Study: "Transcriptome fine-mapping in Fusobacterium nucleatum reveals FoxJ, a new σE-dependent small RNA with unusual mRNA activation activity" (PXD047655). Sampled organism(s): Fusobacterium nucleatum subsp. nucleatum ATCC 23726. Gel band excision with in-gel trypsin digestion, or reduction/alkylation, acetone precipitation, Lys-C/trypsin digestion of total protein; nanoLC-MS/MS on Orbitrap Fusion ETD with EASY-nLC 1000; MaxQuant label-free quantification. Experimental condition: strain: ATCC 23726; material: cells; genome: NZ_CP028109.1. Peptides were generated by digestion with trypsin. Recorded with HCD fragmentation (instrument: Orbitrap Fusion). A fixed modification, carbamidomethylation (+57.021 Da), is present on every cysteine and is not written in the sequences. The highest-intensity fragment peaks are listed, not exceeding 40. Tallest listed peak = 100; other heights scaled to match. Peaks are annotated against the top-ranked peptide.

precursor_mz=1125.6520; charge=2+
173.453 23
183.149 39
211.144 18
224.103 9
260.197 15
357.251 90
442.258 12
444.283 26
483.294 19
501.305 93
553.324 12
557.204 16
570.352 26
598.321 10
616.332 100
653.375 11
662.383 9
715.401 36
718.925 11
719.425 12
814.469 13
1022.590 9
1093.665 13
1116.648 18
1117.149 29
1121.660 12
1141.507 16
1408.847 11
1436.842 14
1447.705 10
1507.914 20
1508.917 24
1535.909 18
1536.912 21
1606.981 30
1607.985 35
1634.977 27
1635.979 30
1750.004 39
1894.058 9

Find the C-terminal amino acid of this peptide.
Lysine [K].

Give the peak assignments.
internal PI-CO = 183.149 | internal PI = 211.144 | y_2 = 260.197 | y_3 = 357.251 | b_3 = 442.258 | y_4 = 444.283 | y_5-H2O = 483.294 | y_5 = 501.305 | b_4-NH3 = 553.324 | b_4 = 570.352 | y_6-H2O = 598.321 | y_6 = 616.332 | b_11-H2O^2 = 653.375 | b_11^2 = 662.383 | y_7 = 715.401 | b_12^2 = 718.925 | b_12^2 iso1 = 719.425 | y_8 = 814.469 | b_8 = 1022.590 | a_9 = 1093.665 | parent-H2O^2 = 1116.648 | parent-NH3^2 = 1117.149 | b_9 = 1121.660 | a_12 = 1408.847 | b_12 = 1436.842 | a_13 = 1507.914 | a_13 iso1 = 1508.917 | b_13 = 1535.909 | b_13 iso1 = 1536.912 | a_14 = 1606.981 | a_14 iso1 = 1607.985 | b_14 = 1634.977 | b_14 iso1 = 1635.979 | b_15 = 1750.004 | b_17 = 1894.058

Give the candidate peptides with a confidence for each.
  RVWKPNLQVTTLVVN(deam)GSPIK, probability 99%

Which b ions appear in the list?
b3, b4, b8, b9, b11, b12, b13, b14, b15 and b17.

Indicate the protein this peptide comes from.
Large ribosomal subunit protein bL28 (rpmB, Q8RDR9), residues 26 to 45.

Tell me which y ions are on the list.
y2, y3, y4, y5, y6, y7 and y8.

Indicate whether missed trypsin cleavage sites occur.
1, namely after R1.